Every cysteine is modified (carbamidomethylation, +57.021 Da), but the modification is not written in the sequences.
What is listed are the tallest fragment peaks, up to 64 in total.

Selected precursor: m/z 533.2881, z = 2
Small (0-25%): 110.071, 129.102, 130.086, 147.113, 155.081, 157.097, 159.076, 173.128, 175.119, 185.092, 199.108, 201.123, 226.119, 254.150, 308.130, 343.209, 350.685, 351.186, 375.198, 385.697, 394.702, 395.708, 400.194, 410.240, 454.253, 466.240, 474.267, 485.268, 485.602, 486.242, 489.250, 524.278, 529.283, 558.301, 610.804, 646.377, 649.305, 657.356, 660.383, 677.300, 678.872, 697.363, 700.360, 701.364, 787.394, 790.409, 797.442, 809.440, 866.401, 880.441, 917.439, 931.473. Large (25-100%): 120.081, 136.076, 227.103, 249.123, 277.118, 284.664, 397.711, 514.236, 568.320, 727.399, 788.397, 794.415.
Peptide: ASLPEPGAPAR
Estimated confidence: 0.99
PTMs: none
Protein match: PML-RARA-regulated adapter molecule 1 (PRAM1, Q96QH2)
Position in protein: 155-165
Precursor neutral mass: 1064.562 Da
Annotation: 159.076 -> b2, 175.119 -> y1, 226.119 -> internal-PGA, 254.150 -> b3-H2O, 284.664 -> y6^2+, 343.209 -> y3, 397.711 -> y8^2+, 454.253 -> y9^2+, 524.278 -> p-H2O^2+, 568.320 -> y6, 697.363 -> y7, 794.415 -> y8
Probably mixed in: RDQNYPGAIAIHHPNVAEK/4 at m/z 533.28, with 147.113 -> y1, 400.194 -> b3, 514.236 -> b4, 657.356 -> y6, 677.300 -> b5, 931.473 -> y8

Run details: In terms of species, the sample is from Homo sapiens. Proteolysis was carried out with trypsin. Instrument and fragmentation method: Orbitrap Exploris 480, HCD.